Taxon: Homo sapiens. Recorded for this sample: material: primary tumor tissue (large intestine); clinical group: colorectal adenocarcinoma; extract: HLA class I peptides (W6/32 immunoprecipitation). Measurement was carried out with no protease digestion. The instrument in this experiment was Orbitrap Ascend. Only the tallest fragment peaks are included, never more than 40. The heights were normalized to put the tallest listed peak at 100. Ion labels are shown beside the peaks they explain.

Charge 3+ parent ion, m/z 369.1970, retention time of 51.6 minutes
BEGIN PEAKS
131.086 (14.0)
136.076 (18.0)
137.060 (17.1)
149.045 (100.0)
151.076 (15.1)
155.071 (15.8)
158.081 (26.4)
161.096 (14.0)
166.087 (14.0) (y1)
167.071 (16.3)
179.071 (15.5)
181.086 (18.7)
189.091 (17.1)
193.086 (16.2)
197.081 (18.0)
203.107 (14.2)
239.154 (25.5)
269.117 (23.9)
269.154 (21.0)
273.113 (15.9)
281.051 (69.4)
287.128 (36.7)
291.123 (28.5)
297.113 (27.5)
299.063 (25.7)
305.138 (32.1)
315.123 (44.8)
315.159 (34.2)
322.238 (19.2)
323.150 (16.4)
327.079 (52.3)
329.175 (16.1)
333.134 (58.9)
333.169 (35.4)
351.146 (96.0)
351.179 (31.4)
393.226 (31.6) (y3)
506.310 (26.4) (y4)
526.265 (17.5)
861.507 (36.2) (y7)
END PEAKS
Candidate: DERQAIRAF - 0.90
Calculated monoisotopic mass: 1104.5676 Da
Mass error: +1.4 ppm
Intensity explained: 9%
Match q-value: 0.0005
Taxon: Homo sapiens
Measured neutral mass: 1104.569 Da